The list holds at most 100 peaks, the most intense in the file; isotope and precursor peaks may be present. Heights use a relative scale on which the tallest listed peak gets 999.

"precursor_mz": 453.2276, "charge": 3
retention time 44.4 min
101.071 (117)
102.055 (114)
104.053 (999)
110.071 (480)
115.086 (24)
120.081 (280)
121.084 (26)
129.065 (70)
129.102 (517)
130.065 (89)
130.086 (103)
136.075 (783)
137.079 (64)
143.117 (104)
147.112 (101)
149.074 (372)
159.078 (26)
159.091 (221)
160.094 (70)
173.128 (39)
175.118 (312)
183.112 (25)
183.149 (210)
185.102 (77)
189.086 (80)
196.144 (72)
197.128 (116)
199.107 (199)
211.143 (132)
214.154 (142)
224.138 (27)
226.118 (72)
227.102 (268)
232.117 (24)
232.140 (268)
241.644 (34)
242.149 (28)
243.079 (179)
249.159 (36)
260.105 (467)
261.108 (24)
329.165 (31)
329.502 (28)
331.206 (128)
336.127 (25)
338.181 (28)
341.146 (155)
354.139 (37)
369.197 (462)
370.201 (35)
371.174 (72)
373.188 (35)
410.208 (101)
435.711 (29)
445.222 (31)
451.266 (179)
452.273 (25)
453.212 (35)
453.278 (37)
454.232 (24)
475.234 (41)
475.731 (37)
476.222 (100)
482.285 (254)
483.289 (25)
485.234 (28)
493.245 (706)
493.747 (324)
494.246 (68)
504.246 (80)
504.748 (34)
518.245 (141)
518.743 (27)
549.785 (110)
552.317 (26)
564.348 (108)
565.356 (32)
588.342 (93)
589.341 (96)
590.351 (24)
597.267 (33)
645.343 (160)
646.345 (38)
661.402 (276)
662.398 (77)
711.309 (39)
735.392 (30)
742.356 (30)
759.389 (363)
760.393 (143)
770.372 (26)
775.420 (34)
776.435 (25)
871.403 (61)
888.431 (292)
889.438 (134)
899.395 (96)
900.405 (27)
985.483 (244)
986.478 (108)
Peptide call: MQLPENYLHGR (very strong, 99%)
Chemical formula: C59H92N18O17S; Monoisotopic mass: 1356.6609 Da
Peak annotations: 175.118 y1, 232.140 y2, 369.197 y3, 185.102 y3^2, 482.285 y4, 241.644 y4^2, 645.343 y5, 759.389 y6, 888.431 y7, 985.483 y8, 493.245 y8^2, 329.165 y8^3, 549.785 y9^2, 260.105 b2, 373.188 b3, 742.356 y6-NH3, 871.403 y7-NH3, 435.711 y7-H2O^2, 243.079 b2-NH3, 183.149 int LP-CO, 199.107 int PE-CO, 211.143 int LP, 214.154 int QL-CO, 227.102 int PE, 242.149 int QL, 341.146 int PEN, 101.071 Imm-Q, 102.055 Imm-E, 104.053 Imm-M, 110.071 Imm-H, 136.075 Imm-Y, 137.079 Imm-Y iso1, 261.108 b2 iso1, 329.502 y8^3 iso1, 370.201 y3 iso1, 483.289 y4 iso1, 493.747 y8^2 iso1, 494.246 y8^2 iso2, 646.345 y5 iso1, 760.393 y6 iso1, 889.438 y7 iso1

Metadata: Sample: Homo sapiens. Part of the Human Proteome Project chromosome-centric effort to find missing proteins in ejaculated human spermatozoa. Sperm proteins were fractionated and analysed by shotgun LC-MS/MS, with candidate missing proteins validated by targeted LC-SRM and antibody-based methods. Conditions of this sample: material: ejaculated spermatozoa. Enzyme: trypsin. Peptide fragmentation: HCD.